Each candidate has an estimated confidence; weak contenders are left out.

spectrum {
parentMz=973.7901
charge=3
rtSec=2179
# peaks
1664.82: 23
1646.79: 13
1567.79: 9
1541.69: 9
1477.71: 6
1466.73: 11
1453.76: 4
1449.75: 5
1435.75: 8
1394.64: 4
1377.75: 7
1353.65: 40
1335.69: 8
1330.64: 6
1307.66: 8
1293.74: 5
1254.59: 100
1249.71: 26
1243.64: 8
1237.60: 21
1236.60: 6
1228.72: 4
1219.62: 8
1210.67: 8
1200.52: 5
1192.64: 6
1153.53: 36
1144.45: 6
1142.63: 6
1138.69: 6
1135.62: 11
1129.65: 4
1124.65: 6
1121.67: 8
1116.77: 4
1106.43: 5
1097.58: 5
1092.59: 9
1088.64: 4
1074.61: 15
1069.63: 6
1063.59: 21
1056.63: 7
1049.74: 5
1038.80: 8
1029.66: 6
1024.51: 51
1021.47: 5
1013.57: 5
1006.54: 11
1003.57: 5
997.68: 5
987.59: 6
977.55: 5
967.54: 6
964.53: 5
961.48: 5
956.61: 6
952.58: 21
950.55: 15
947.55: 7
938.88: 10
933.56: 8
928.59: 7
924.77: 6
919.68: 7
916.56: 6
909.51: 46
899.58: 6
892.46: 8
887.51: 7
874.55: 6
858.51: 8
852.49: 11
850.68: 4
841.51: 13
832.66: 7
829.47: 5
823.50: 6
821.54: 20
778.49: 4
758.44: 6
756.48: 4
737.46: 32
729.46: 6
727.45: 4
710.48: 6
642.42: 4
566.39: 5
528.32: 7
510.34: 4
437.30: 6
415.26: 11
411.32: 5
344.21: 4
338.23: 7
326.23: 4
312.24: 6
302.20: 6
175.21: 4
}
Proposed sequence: ITEALGGSFESYPTLVTEDGDGNEVYR (99%)
PTMs: none; Molecular formula: C127H191N31O48; Error: +0.9 ppm; Share of listed intensity explained: 54%; Bond coverage: 20 of 26; Precursor neutral mass: 2918.348 Da; Order not shown by the fragments: I1-E3, F9-S11, G22-N23
Assigned peaks: y1 (175.21) | b3-H2O (326.23) | y2 (338.23) | b3 (344.21) | b4 (415.26) | y3 (437.30) | b5-H2O (510.34) | b5 (528.32) | y4 (566.39) | b7 (642.42) | b14^2 (727.45) | b8 (729.46) | y6 (737.46) | y7 (852.49) | b9-H2O (858.51) | y8-NH3 (892.46) | y8 (909.51) | a10 (977.55) | b10-H2O (987.59) | y9 (1024.51) | b11-H2O (1074.61) | b11 (1092.59) | y10-H2O (1135.62) | y10 (1153.53) | y11-H2O (1236.60) | b12-H2O or y11-NH3 (1237.60) | y11 (1254.59) | y12-H2O (1335.69) | y12 (1353.65) | b14-H2O (1435.75) | y13-NH3 (1449.75) | b14 (1453.76) | y13 (1466.73) | y14 (1567.79) | y15-H2O (1646.79) | y15 (1664.82)

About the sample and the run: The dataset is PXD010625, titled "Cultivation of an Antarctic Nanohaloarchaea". Cell pellet bead-beaten in RIPA buffer; proteins separated on 3-8% Tris-acetate gel, silver-stained, sliced by size range, reduced, alkylated, trypsin-digested in gel; nanoLC-MS/MS on Orbitrap Fusion Lumos. The enzyme used for digestion was trypsin. Measured on Orbitrap Fusion Lumos. Fragment masses are of low resolution, good to about 0.5 m/z.